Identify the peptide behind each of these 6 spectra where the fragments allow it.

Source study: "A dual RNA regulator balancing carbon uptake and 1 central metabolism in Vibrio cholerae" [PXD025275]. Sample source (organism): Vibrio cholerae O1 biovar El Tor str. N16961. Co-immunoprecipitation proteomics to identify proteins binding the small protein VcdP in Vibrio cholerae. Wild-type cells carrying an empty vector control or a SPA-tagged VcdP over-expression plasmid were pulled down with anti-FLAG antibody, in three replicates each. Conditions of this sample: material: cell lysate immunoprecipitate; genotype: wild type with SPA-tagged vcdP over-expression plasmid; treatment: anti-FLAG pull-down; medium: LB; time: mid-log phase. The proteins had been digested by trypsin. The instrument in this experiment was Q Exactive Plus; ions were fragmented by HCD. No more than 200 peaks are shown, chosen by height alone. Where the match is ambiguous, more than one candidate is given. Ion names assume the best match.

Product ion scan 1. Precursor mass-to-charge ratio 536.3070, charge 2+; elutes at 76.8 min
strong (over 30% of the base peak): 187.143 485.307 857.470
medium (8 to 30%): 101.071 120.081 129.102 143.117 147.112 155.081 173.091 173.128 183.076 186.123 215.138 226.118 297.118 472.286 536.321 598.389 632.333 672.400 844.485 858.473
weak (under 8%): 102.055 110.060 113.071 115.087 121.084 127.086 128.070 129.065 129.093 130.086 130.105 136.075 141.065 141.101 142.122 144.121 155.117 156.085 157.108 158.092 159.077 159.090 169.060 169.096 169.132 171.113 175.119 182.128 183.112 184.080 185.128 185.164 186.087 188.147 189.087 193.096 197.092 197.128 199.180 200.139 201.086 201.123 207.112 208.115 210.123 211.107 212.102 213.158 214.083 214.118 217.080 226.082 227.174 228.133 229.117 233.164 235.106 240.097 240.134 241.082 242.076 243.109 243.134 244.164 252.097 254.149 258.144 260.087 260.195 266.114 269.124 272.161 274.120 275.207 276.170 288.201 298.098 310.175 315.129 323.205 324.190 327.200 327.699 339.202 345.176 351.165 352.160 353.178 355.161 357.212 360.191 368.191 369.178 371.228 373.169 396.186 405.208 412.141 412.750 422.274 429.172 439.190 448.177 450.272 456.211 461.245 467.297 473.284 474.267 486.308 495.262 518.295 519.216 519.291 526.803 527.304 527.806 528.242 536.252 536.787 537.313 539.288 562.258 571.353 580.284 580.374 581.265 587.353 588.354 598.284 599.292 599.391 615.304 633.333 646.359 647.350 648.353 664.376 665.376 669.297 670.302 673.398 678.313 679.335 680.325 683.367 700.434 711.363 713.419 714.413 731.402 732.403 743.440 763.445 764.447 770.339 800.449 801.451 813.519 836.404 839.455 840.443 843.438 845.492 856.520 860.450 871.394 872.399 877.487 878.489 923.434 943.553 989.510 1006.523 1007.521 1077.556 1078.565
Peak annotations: 147.112 y_1 +K, 260.195 y_2 +L, 485.307 y_4 +PQ, 598.389 y_5 +L, 713.419 y_6 +D, 357.212 y_6^2+, 800.449 y_7 +S, 857.470 y_8 +G, 215.138 b_2 +TL, 272.161 b_3 +G, 129.102 y_1-18, 130.086 y_1-17, 371.228 y_3-17, 467.297 y_4-18, 839.455 y_8-18, 840.443 y_8-17, 197.128 b_2-18, 254.149 b_3-18, 456.211 b_5-18, 187.143 a_2, 244.164 a_3, 527.304 parent-18^2+, 240.134 int. LGS-18, 242.076 int. GSD-18, 258.144 int. LGS, 260.087 int. GSD, 339.202 int. LPQ, 373.169 int. LGSD, 101.071 Imm-Q, 130.105 y_1-18 M+1, 188.147 a_2 M+1, 486.308 y_4 M+1, 527.806 parent-18^2+ M+1, 599.391 y_5 M+1, 801.451 y_7 M+1, 858.473 y_8 M+1
Suggested sequence: TLGSDLPQLK (almost certain, 99%)
Modified residues: none
Chemical formula: C47H82N12O16
Calculated monoisotopic mass: 1070.5972 Da
Cleavages seen: 7 of 9
Order not fixed by the main ion series: T1-L2, P7-Q8

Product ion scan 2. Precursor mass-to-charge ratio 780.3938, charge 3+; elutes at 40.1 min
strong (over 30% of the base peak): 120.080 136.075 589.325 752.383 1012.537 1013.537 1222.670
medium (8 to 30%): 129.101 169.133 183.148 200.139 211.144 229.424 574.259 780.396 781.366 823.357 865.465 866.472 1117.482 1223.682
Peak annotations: 589.325 y_7, 752.383 y_8 +Y, 865.465 y_9 +L, 1012.537 y_10 +F, 1222.670 y_12 +PL, 1117.482 b_11, 129.101 y_1-18, 823.357 b_9-17, 200.139 a_2, 183.148 int. PL-28, 211.144 int. PL, 574.259 int. PGAAYN, 120.080 Imm-F, 136.075 Imm-Y, 866.472 y_9 M+1, 1013.537 y_10 M+1, 1223.682 y_12 M+1
Suggested sequence: QVSDNPGAAYNPLFLYGGTGLGK (about even, 60%)

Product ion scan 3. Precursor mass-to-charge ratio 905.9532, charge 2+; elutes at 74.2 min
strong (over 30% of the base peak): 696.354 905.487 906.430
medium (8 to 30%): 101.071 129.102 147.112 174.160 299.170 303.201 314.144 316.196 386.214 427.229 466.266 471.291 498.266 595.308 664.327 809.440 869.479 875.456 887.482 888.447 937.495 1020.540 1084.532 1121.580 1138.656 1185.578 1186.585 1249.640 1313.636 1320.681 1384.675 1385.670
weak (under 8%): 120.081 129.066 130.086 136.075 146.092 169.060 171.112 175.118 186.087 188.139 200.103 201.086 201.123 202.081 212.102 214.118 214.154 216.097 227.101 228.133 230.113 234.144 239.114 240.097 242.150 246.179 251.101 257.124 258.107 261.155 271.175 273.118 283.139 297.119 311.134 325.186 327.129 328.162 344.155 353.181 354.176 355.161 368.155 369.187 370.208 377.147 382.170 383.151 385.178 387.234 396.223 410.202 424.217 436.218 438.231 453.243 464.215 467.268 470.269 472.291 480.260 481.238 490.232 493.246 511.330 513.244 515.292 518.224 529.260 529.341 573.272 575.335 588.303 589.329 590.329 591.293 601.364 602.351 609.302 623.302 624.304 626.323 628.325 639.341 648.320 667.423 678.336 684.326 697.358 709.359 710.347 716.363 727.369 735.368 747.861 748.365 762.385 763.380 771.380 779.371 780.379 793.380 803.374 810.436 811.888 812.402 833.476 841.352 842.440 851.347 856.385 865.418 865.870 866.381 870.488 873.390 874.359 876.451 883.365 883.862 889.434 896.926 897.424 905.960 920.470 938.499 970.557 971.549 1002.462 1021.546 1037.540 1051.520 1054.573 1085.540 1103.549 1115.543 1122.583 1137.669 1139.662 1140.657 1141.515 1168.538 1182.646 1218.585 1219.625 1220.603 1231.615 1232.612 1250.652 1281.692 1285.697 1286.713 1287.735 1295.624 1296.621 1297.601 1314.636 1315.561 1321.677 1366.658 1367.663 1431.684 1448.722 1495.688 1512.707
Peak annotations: 147.112 y_1 +K, 246.179 y_2 +V, 303.201 y_3 +G, 466.266 y_4 +Y, 595.308 y_5 +E, 696.354 y_6 +T, 809.440 y_7 +I, 937.495 y_8 +Q, 1084.532 y_9 +M(ox), 1185.578 y_10 +T, 1313.636 y_11 +Q, 1384.675 y_12 +A, 171.112 b_2 +LG, 299.170 b_3 +Q, 427.229 b_4 +Q, 498.266 b_5 +A, 626.323 b_6 +Q, 727.369 b_7 +T, 1002.462 b_9 +M(ox)Q, 1115.543 b_10 +I, 129.102 y_1-18, 130.086 y_1-17, 920.470 y_8-17, 1020.540 y_9-64, 1121.580 y_10-64, 1249.640 y_11-64, 1295.624 y_11-18, 1296.621 y_11-17, 648.320 y_11-18^2+, 1320.681 y_12-64, 1366.658 y_12-18, 684.326 y_12-17^2+, 747.861 y_13-18^2+, 811.888 y_14-18^2+, 410.202 b_4-17, 480.260 b_5-18, 481.238 b_5-17, 609.302 b_6-17, 709.359 b_7-18, 710.347 b_7-17, 271.175 a_3, 470.269 a_5, 186.087 int. GQ, 200.103 int. QA, 212.102 int. QT-18, 214.154 int. QI-28, 230.113 int. QT, 242.150 int. QI, 257.124 int. QQ, 314.144 int. GQQ, 328.162 int. QQA, 377.147 int. QTM(ox), 385.178 int. GQQA, 490.232 int. TM(ox)QI, 101.071 Imm-Q, 136.075 Imm-Y, 467.268 y_4 M+1, 697.358 y_6 M+1, 748.365 y_13-18^2+ M+1, 938.499 y_8 M+1, 1021.546 y_9-64 M+1, 1085.540 y_9 M+1, 1122.583 y_10-64 M+1, 1186.585 y_10 M+1, 1250.652 y_11-64 M+1, 1314.636 y_11 M+1, 1321.677 y_12-64 M+1, 1367.663 y_12-18 M+1, 1385.670 y_12 M+1
Suggested sequence: LGQQAQTM(ox)QITEYGVK (almost certain, 99%)
Modified residues: oxidation on M8
Chemical formula: C77H127N21O27S
Calculated monoisotopic mass: 1809.8931 Da
Cleavages seen: 14 of 15
Order not fixed by the main ion series: L1-G2

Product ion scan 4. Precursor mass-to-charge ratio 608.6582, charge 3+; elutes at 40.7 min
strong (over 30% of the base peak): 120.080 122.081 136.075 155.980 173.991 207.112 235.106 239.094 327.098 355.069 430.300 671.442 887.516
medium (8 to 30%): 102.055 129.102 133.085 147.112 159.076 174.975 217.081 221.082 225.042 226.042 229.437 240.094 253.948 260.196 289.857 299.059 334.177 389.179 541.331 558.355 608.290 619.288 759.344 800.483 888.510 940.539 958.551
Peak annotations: 147.112 y_1 +K, 260.196 y_2 +L, 430.300 y_4 +GL, 558.355 y_5 +Q, 671.442 y_6 +L, 800.483 y_7 +E, 887.516 y_8 +S, 958.551 y_9 +A, 235.106 b_2 +YA, 334.177 b_3 +V, 129.102 y_1-18, 541.331 y_5-17, 940.539 y_9-18, 619.288 b_6-18, 207.112 a_2, 159.076 int. AS, 217.081 int. SE, 102.055 Imm-E, 136.075 Imm-Y
Suggested sequence: YAVMATASAASELQGLLK (almost certain, 99%)
Modified residues: none
Chemical formula: C80H134N20O26S
Calculated monoisotopic mass: 1822.9499 Da
Cleavages seen: 10 of 17
Order not fixed by the main ion series: Y1-A2, M4-A9, G15-L16

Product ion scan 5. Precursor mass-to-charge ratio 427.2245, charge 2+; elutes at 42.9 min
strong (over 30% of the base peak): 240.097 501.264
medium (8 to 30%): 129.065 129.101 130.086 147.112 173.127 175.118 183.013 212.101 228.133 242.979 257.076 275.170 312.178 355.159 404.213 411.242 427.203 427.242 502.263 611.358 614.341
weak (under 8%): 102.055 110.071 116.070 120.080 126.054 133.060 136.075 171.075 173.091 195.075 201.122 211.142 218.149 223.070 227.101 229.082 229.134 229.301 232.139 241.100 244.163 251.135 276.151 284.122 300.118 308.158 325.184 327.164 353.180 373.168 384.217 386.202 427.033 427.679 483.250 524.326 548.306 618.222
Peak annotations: 147.112 y_1 +K, 218.149 y_2 +A, 275.170 y_3 +G, 404.213 y_4 +E, 501.264 y_5 +P, 251.135 y_5^2+, 614.341 y_6 +L, 240.097 b_2 +(pyro)-QQ, 353.180 b_3 +L, 129.101 y_1-18, 130.086 y_1-17, 201.122 y_2-17, 386.202 y_4-18, 483.250 y_5-18, 223.070 b_2-17, 212.101 a_2, 325.184 a_3, 129.065 int. GA, 211.142 int. LP, 227.101 int. PE, 284.122 int. PEG, 355.159 int. PEGA, 102.055 Imm-E, 241.100 b_2 M+1, 502.263 y_5 M+1
Suggested sequence: (pyro)-QQLPEGAK (almost certain, 99%)
Modified residues: cyclisation to pyroglutamate on the N-terminus
Chemical formula: C37H60N10O13
Calculated monoisotopic mass: 852.4341 Da
Cleavages seen: 6 of 7
Order not fixed by the main ion series: Q1-Q2

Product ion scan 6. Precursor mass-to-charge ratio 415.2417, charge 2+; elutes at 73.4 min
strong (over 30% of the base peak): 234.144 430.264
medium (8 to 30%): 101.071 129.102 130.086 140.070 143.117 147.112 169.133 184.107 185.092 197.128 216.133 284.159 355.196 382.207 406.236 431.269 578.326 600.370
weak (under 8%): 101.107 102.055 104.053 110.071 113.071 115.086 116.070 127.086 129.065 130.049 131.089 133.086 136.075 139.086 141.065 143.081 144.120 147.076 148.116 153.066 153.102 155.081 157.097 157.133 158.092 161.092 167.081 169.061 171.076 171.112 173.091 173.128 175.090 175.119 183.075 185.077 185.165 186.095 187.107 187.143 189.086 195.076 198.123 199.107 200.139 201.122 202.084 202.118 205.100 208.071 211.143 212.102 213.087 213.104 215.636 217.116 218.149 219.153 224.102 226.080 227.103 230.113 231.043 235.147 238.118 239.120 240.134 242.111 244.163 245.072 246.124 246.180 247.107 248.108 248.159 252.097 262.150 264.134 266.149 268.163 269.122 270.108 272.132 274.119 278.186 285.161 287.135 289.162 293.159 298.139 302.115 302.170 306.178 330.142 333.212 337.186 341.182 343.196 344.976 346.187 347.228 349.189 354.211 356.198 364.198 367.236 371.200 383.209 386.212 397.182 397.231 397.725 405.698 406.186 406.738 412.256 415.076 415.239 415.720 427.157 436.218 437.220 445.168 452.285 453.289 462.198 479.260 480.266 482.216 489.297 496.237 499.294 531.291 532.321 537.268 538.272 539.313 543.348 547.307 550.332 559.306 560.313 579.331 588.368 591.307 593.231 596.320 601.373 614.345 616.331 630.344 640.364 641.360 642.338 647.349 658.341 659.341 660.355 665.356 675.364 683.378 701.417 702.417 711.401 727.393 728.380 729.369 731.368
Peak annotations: 147.112 y_1 +K, 234.144 y_2 +S, 333.212 y_3 +V, 430.264 y_4 +P, 215.636 y_4^2+, 543.348 y_5 +I, 600.370 y_6 +G, 701.417 y_7 +T, 230.113 b_2 +QT, 287.135 b_3 +G, 129.102 y_1-18, 130.086 y_1-17, 216.133 y_2-18, 217.116 y_2-17, 412.256 y_4-18, 212.102 b_2-18, 213.087 b_2-17, 269.122 b_3-18, 270.108 b_3-17, 382.207 b_4-18, 479.260 b_5-18, 578.326 b_6-18, 665.356 b_7-18, 101.071 a_1, 202.118 a_2, 406.236 parent-18^2+, 415.239 parent^2+, 143.117 int. GI-28, 169.133 int. PV-28, 171.112 int. GI, 187.107 int. VS, 197.128 int. PV, 211.143 int. IP, 266.149 int. PVS-18, 268.163 int. GIP, 284.159 int. PVS, 101.107 Imm-K, 131.089 y_1-17 M+1, 144.120 int. GI-28 M+1, 148.116 y_1 M+1, 213.104 b_2-18 M+1, 235.147 y_2 M+1, 285.161 int. PVS M+1, 383.209 b_4-18 M+1, 406.738 parent-18^2+ M+1, 431.269 y_4 M+1, 480.266 b_5-18 M+1, 579.331 b_6-18 M+1, 601.373 y_6 M+1, 702.417 y_7 M+1
Suggested sequence: QTGIPVSK (almost certain, 99%)
Modified residues: none
Chemical formula: C36H64N10O12
Calculated monoisotopic mass: 828.4705 Da
Cleavages seen: 7 of 7
Order not fixed by the main ion series: none